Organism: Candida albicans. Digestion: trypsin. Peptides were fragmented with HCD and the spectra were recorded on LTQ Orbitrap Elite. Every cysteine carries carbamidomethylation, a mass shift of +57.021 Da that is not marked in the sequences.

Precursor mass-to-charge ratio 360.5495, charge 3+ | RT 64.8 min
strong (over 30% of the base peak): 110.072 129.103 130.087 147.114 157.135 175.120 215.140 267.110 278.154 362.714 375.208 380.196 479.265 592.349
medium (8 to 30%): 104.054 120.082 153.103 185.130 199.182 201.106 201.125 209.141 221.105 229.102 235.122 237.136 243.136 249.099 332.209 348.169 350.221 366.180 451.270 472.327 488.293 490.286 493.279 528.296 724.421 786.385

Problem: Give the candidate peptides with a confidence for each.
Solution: ILEHVIPMK, secure

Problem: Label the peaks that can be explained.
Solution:
mz,ion
104.054,Imm-M
110.072,Imm-H
129.103,y1-H2O
130.087,y1-NH3
147.114,y1
199.182,a2
201.106,internal PM-CO
209.141,internal HV-CO
215.140,internal LE-CO
229.102,internal PM
237.136,internal HV
243.136,internal LE
249.099,internal EH-H2O
267.110,internal EH
278.154,y2
348.169,internal EHV-H2O
350.221,internal HVI
362.714,y6++
366.180,internal EHV
375.208,y3
380.196,internal LEH
479.265,internal LEHV
488.293,y4
493.279,b4
592.349,b5
724.421,y6

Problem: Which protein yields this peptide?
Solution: Kynurenine 3-monooxygenase (BNA4, Q5A7M3), residues 78 to 86.

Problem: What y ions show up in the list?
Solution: y1, y2, y3, y4 and y6.

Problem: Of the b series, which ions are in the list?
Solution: b4 and b5.

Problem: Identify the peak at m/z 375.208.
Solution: mz=375.208; ion=y3; description=the last 3 residues (PMK), charge 1+